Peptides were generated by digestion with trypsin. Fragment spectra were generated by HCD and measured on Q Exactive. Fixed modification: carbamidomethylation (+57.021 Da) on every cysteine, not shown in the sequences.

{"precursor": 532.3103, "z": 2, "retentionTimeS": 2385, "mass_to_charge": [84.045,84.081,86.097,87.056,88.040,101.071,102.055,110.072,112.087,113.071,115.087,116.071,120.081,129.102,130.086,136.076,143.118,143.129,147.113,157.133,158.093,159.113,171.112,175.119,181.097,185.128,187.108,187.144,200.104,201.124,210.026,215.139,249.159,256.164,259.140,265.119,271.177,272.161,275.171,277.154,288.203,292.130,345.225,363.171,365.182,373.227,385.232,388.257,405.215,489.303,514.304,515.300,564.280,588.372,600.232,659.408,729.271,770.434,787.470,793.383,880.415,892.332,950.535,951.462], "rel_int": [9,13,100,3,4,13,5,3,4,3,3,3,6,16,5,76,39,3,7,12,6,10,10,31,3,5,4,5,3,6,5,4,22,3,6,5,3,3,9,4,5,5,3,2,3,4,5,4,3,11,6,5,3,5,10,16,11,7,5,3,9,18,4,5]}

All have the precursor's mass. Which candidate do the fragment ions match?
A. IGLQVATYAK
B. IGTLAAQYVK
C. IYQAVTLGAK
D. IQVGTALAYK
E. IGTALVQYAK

Candidate C: IYQAVTLGAK.

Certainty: confident
Assignments: 147.113 is y1 | 275.171 is y3 | 388.257 is y4 | 489.303 is y5 | 588.372 is y6 | 659.408 is y7 | 787.470 is y8 | 950.535 is y9 | 277.154 is b2 | 405.215 is b3 | 129.102 is y1-H2O | 130.086 is y1-NH3 | 201.124 is y2-NH3 | 770.434 is y8-NH3 | 385.232 is y8-H2O²⁺ | 259.140 is b2-H2O | 249.159 is a2 | 143.118 is internal AV-CO | 171.112 is internal AV | 187.144 is internal TL-CO | 200.104 is internal QA | 215.139 is internal TL | 272.161 is internal AVT | 292.130 is internal YQ | 84.045 is Imm-Q-NH3 | 84.081 is Imm-K-NH3 | 86.097 is Imm-L/I | 101.071 is Imm-Q | 136.076 is Imm-Y